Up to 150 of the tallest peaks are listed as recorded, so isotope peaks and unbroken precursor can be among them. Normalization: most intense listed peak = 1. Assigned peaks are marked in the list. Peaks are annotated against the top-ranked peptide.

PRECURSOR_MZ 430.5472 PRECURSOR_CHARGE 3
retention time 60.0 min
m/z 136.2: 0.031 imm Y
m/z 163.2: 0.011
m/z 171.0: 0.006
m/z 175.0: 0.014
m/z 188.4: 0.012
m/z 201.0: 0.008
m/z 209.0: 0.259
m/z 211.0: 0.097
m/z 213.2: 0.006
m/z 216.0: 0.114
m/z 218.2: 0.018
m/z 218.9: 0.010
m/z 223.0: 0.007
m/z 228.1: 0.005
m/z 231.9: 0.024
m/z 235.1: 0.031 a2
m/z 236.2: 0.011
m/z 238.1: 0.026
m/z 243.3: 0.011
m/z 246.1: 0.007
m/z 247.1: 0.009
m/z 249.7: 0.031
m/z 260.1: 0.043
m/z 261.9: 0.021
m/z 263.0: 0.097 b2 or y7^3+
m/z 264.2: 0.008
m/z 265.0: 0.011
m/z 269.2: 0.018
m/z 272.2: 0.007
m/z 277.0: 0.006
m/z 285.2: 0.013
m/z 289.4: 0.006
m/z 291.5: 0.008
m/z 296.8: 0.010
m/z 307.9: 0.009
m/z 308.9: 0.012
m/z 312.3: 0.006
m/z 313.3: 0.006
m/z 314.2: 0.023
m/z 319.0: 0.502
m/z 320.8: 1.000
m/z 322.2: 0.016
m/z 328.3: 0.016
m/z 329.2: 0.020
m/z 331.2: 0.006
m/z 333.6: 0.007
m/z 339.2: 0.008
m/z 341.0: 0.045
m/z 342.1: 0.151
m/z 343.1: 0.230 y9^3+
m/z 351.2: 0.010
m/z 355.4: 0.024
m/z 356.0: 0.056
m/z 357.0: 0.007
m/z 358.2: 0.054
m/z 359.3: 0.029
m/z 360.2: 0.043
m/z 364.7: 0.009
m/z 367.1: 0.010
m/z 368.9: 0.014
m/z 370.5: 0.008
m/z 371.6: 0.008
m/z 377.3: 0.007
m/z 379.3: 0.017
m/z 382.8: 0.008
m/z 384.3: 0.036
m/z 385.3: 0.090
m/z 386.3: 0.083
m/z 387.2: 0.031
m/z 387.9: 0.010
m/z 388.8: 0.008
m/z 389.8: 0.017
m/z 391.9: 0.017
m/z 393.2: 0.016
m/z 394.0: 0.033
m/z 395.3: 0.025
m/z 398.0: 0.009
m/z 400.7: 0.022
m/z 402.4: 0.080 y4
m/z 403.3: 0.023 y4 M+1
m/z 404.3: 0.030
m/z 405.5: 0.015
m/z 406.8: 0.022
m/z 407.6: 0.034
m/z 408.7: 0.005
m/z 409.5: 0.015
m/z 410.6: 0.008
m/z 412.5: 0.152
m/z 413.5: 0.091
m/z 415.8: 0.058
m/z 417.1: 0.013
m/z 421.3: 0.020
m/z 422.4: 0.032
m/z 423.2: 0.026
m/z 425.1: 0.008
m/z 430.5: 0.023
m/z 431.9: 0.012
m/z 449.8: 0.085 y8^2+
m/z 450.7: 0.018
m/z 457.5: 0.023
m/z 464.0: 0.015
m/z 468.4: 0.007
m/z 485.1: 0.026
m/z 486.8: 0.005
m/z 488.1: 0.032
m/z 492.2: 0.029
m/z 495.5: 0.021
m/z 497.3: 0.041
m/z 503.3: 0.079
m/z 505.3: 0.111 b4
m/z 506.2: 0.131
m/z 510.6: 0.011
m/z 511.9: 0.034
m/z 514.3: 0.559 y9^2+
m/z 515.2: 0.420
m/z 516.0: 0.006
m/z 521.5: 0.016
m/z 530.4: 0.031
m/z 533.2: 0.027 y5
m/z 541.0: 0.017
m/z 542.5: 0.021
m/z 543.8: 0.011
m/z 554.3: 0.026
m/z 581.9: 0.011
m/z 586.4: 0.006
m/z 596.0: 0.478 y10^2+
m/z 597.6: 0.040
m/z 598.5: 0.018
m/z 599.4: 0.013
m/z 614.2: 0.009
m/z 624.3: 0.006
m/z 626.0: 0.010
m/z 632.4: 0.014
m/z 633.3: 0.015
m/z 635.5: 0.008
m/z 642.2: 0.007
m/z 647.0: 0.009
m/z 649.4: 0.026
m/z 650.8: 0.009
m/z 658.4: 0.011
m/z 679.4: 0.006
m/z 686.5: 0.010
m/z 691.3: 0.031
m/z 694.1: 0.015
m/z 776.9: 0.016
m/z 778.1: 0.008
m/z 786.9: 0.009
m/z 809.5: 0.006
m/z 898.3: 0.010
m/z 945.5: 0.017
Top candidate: VYEIHDMGIGR 0.99
Mods: none
Elemental formula: C56H88N16O17S
Calculated monoisotopic mass: 1288.6234 Da
Mass error: -2.8 ppm
Matched intensity: 25%
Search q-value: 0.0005
From protein: Alkyl hydroperoxide reductase C (ahpC, A0A4P9CA12)
Position in protein: 134-144
Organism: Eubacterium maltosivorans
Measured neutral mass: 1288.620 Da

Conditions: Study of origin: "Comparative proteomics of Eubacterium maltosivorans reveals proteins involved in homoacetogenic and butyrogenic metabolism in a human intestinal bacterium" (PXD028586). Taxon: Eubacterium maltosivorans. Eubacterium maltosivorans, a human intestinal acetogen, was grown on lactate plus acetate, on H2/CO2, or on glucose to find proteins involved in lactate use and in the Wood-Ljungdahl pathway. Cell proteomes from each growth condition (three biological replicates each) were compared. Digested with trypsin. Instrument: LTQ Orbitrap, CID. Fragment masses are of low resolution, good to about 0.5 m/z.